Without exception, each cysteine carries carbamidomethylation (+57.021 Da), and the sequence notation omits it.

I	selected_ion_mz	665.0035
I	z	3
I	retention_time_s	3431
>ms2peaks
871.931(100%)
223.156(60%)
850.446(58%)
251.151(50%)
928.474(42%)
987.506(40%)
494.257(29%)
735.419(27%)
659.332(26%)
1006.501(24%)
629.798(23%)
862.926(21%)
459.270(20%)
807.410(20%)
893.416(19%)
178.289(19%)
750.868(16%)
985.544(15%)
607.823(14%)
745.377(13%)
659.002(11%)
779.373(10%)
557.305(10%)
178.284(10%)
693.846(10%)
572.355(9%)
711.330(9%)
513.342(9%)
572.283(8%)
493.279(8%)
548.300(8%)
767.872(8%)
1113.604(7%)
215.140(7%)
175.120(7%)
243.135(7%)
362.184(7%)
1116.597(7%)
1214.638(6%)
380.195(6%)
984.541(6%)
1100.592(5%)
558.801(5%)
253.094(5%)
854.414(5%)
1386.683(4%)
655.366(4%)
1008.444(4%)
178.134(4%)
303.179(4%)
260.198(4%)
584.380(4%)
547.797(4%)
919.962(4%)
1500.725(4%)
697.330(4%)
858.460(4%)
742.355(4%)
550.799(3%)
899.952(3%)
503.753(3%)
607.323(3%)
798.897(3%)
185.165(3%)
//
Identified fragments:
175.12,y1 +R
303.18,y2 +Q
459.27,y4 +GV
572.36,y5 +L
735.42,y6 +Y
850.45,y7 +D
987.51,y8 +H
494.26,y8^2+
1100.59,y9 +L
550.80,y9^2+
1214.64,y10 +N
607.82,y10^2+
1386.68,y12 +GD
693.85,y12^2+
1500.73,y13 +N
750.87,y13^2+
807.41,y14^2+ +I
871.93,y15^2+ +E
928.47,y16^2+ +I
251.15,b2 +HI
380.20,b3 +E
493.28,b4 +I
607.32,b5 +N
779.37,b7 +GD
893.42,b8 +N
1006.50,b9 +L
503.75,b9^2+
572.28,b10^2+ +H
629.80,b11^2+ +D
711.33,b12^2+ +Y
767.87,b13^2+ +L
742.36,y13-NH3^2+
798.90,y14-NH3^2+
862.93,y15-H2O^2+
919.96,y16-NH3^2+
362.18,b3-H2O
223.16,a2
659.00,precursor-H2O^3+
659.33,precursor-NH3^3+
215.14,int. IE-CO
243.14,int. IE
253.09,int. HD
ID: HIEINGDNLHDYLGVQR (confidence 0.99)
Formula: C86H133N27O28 | Monoisotopic mass: 1991.9813 Da | Precursor mass error: +3.7 ppm | Explained intensity: 83% | Bonds covered: 14 of 16 | Neutral mass: 1991.989 Da | Order taken from the database: G6-D7, G14-V15

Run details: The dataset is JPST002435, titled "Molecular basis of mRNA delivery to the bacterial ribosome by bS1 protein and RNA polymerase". Organism(s): Escherichia coli. The sample: fraction: peptide SEC fraction 10. The digest was prepared with trypsin. Fragmentation: HCD; instrument: Orbitrap Fusion Lumos.